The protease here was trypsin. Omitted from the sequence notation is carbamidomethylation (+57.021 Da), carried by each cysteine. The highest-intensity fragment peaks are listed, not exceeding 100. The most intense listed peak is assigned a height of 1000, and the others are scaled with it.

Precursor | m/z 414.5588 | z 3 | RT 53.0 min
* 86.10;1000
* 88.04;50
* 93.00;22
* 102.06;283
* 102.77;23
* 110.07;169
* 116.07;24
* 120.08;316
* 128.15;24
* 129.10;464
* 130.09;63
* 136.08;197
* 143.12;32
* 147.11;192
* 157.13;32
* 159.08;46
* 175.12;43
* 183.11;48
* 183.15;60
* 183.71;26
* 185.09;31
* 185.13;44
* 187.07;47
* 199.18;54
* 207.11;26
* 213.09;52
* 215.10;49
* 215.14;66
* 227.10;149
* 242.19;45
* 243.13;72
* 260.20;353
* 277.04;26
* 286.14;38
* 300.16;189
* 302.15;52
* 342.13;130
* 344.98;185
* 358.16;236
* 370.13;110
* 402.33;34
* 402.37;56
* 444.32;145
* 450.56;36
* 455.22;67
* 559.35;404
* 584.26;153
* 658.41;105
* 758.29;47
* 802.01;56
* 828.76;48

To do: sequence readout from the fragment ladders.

Precursor neutral mass is 1240.655 Da (m/z 414.5588, charge state 3+).

Stepping through the y ions from the C-terminus, beginning from water plus a proton (19.018):
y1 147.11: +128.09 = K
y2 260.20: +113.09 = L/I
y4 444.32: +184.12 = a gap consistent with A + L/I
y5 559.35: +115.03 = D
y6 658.41: +99.06 = V
Whole peptide (MH+) minus the last y ion: 583.25 = an unread stretch

b ions read from the N-terminal end; the starting point is a proton (1.007):
b2 243.13: +242.12 = a gap consistent with E + L/I, or K + N
b3 358.16: +115.03 = D
b4 455.22: +97.06 = P
b5 584.26: +129.04 = E

Reading, N- to C-terminus: <gap 242.12>DPEVD<gap 184.12>LK (unresolved stretches are given as masses). Leu and Ile weigh the same, so both are written L.

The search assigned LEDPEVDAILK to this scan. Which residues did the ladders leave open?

Gap 242.12 -> LE (242.127)
Gap 184.12 -> AI (184.121)
Whole peptide: calculated 1240.655 Da, measured 1240.655.

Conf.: 99%
Identified fragments: 86.10 [imm L/I] | 129.10 [y(1)-18] | 559.35 [y(5)] | 260.20 [y(2)] | 102.06 [imm E] | 358.16 [b(3)] | 147.11 [y(1)] | 300.16 [DAI internal] | 584.26 [b(5)] | 227.10 [PE internal] | 444.32 [y(4)] | 342.13 [EDP internal] | 658.41 [y(6)] | 243.13 [b(2)] | 455.22 [b(4)] | 215.14 [a(2)] | 130.09 [y(1)-17] | 213.09 [DP internal] | 88.04 [imm D] | 215.10 [VD internal] | 187.07 [DA internal] | 159.08 [DA-28 internal] | 242.19 [y(2)-18] | 185.13 [AI internal] | 286.14 [VDA internal] | 157.13 [AI-28 internal] | 185.09 [DP-28 internal]